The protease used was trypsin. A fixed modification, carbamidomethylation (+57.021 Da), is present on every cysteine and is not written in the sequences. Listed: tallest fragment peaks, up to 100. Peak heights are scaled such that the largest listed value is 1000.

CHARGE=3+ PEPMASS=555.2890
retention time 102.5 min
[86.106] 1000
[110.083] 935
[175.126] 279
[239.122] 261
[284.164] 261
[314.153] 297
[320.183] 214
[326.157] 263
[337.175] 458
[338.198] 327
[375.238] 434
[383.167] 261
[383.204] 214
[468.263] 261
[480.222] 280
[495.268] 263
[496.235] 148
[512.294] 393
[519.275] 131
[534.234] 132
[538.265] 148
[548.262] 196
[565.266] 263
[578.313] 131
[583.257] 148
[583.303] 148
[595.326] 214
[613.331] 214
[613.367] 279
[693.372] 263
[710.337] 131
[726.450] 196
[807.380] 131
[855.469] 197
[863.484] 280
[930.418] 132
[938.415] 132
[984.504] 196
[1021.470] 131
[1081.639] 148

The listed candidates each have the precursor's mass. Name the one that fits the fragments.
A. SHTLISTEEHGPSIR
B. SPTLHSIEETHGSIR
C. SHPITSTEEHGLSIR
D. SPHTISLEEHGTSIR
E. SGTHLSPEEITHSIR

E, that is, SGTHLSPEEITHSIR. A count of matched b and y ions gives 2 for A, 2 for B, 1 for C, 1 for D and 7 for E.

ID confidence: near certain, 99%
Interpreted peaks:
375.238 y3
512.294 y4
613.331 y5
855.469 y7
984.504 y8
383.167 b4
938.415 b9
495.268 y4-NH3
595.326 y5-H2O
565.266 b6-H2O